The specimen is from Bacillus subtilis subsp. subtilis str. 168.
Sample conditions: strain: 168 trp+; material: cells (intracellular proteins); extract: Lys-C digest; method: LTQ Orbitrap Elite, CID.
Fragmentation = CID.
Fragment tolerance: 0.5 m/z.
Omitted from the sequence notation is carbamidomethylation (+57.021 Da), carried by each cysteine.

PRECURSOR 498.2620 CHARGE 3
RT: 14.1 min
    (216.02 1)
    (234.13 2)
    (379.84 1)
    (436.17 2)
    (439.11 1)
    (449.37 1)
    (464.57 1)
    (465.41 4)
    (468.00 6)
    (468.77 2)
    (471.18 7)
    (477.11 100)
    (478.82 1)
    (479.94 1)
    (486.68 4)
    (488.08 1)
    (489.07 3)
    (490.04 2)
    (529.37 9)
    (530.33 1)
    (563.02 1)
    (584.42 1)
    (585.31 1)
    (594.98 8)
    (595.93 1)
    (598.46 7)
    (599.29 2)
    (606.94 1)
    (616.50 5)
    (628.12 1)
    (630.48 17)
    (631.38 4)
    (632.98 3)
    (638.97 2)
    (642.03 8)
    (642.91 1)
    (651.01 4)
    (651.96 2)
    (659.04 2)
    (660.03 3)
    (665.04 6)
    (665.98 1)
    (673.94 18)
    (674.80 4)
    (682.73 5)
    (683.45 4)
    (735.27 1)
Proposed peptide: M(ox)RGQIRGLEMASK (firm, 99%)
Chemical formula: C60H109N21O19S2 | Monoisotopic mass: 1491.7650 Da | Precursor mass error: -0.6 ppm | Cleavages seen: 4 of 12 | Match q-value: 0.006 | Order not shown by the fragments: M1-Q4, I5-E9, S12-K13
Annotated peaks: {"630.48": "b11++", "529.37": "b9++", "594.98": "b10++", "471.18": "b4-H2O", "489.07": "b4", "234.13": "y2", "436.17": "y4"}